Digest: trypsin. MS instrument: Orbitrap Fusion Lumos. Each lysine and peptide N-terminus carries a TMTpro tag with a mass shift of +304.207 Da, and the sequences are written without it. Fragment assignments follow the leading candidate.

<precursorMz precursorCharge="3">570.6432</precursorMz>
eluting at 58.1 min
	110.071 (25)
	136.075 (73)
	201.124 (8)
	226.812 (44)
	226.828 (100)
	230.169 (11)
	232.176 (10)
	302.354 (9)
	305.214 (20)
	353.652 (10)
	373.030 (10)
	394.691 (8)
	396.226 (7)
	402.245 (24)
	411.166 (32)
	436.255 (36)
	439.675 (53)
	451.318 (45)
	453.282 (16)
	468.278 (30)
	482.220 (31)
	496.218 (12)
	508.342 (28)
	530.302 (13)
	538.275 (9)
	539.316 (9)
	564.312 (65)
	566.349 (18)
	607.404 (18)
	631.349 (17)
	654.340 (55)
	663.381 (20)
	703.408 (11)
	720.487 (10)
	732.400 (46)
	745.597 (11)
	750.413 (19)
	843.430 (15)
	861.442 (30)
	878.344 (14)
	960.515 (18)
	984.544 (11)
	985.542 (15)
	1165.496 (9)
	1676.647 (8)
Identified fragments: 402.245 = y4, 530.302 = y5, 631.349 = y6, 732.400 = y7, 861.442 = y8, 960.515 = y9, 436.255 = b1, 564.312 = b2, 663.381 = b3, 750.413 = b4, 843.430 = y8-H2O, 305.214 = tag ion
Possible peptides:
* MQVSVETTQGLGR	0.99
Mods: only the fixed ones
Molecular formula: C65[13C]7H125N19[15N]2O24S
Theoretical neutral mass: 1708.9103 Da
Explained intensity: 30%
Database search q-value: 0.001
Stretches of unproven order: G10-R13